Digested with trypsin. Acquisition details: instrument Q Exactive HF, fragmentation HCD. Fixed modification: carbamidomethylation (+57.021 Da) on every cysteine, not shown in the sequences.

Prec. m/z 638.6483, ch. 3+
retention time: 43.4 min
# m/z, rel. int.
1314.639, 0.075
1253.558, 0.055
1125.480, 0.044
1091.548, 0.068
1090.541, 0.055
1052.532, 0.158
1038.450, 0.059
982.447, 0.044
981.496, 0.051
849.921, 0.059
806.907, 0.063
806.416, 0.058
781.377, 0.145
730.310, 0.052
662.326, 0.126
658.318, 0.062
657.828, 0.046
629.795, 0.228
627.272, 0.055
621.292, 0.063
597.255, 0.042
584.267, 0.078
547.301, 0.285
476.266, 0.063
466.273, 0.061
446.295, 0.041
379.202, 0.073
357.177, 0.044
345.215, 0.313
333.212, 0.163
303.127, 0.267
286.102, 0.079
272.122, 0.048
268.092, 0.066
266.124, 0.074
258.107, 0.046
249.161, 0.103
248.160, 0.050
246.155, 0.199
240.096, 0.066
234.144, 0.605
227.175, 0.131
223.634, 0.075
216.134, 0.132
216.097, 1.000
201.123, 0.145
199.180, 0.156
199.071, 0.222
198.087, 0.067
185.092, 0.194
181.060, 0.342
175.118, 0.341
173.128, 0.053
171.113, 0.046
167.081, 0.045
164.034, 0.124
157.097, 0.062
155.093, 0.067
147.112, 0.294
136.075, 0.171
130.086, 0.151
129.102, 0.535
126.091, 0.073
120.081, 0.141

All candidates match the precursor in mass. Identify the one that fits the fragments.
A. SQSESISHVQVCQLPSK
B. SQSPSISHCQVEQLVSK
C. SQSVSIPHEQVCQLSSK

Answer: B
Compare the matched b and y ions: 6 for A, 11 for B and 6 for C.

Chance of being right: 0.99
Fragment assignments:
y1 +K	147.112
y2 +S	234.144
y3 +V	333.212
y4 +L	446.295
y9	1090.541
y11 +SH	1314.639
y11++	657.828
y14++ +PSI	806.416
y15++ +S	849.921
b2 +SQ	216.097
b3 +S	303.127
y1-H2O	129.102
y1-NH3	130.086
y2-H2O	216.134
b2-H2O	198.087
b2-NH3	199.071
b3-NH3	286.102
SPS internal	272.122
QVE internal	357.177
y9 M+1	1091.548